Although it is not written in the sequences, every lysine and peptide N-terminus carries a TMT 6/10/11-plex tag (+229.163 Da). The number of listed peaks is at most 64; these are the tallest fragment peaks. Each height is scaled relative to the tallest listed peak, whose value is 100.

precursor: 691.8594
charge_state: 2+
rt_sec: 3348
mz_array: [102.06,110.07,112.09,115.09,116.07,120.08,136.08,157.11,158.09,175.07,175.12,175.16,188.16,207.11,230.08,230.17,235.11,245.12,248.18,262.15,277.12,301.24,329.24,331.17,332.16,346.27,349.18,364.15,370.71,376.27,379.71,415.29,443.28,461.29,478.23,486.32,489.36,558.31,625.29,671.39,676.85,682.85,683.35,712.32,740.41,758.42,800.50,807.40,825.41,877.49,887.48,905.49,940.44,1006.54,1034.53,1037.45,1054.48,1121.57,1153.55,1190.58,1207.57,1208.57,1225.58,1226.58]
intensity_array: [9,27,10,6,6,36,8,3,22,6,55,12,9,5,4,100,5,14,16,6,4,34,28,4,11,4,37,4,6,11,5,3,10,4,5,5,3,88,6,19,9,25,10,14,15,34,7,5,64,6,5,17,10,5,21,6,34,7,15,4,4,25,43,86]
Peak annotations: 175.12 (y1 +R), 262.15 (y2 +S), 349.18 (y3 +S), 478.23 (y4 +E), 625.29 (y5 +F), 712.32 (y6 +S), 825.41 (y7 +I), 940.44 (y8 +D), 1054.48 (y9 +N), 329.24 (b1 +V), 443.28 (b2 +N), 558.31 (b3 +D), 671.39 (b4 +I), 758.42 (b5 +S), 905.49 (b6 +F), 1034.53 (b7 +E), 1121.57 (b8 +S), 157.11 (y1-H2O), 158.09 (y1-NH3), 245.12 (y2-NH3), 331.17 (y3-H2O), 332.16 (y3-NH3), 807.40 (y7-H2O), 1037.45 (y9-NH3), 740.41 (b5-H2O), 887.48 (b6-H2O), 1190.58 (b9-H2O), 301.24 (a1), 415.29 (a2), 877.49 (a6), 1006.54 (a7), 682.85 (prec-H2O 2+), 683.35 (prec-NH3 2+), 175.07 (internal SS), 207.11 (internal SF-CO), 230.08 (internal ND), 235.11 (internal SF), 277.12 (internal FE), 364.15 (internal SFE), 102.06 (imm E), 112.09 (imm R-NH3), 120.08 (imm F), 230.17 (cleaved tag)
Matches:
1. VNDISFESSR [very strong, 99%]
Formula: C56[13C]4H96N15[15N]O21; Precursor error: +0.1 ppm; Explained intensity: 72%; Backbone bonds with an ion: 9 of 9; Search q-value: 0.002; Protein: Allantoicase domain-containing protein (PF3D7_0729100, C0H4Q1); Neutral mass: 1381.704 Da

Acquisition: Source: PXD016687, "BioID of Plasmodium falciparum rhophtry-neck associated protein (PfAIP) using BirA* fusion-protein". Sampled organism(s): Plasmodium falciparum. The study characterises the rhoptry protein ARO and its interacting protein AIP in Plasmodium falciparum and their role in red blood cell invasion. Proximity biotinylation (DiQ-BioID) was used: parasites expressing PfAIP-2xFKBP-GFP and a mCherry-FRB-BirA* ligase were split into rapalog-treated and untreated cultures, biotinylated proteins were enriched and compared by TMT labelling. Recorded for this sample: material: schizont-infected erythrocytes; genotype: PfAIP-2xFKBP-GFP with mCherry-FRB-BirA* ligase; extract: streptavidin enrichment of biotinylated proteins; method: TMT labelling, nanoLC-MS/MS Q Exactive Plus, positive DDA; mixed samples: rapalog-treated and untreated. The sample was digested using trypsin.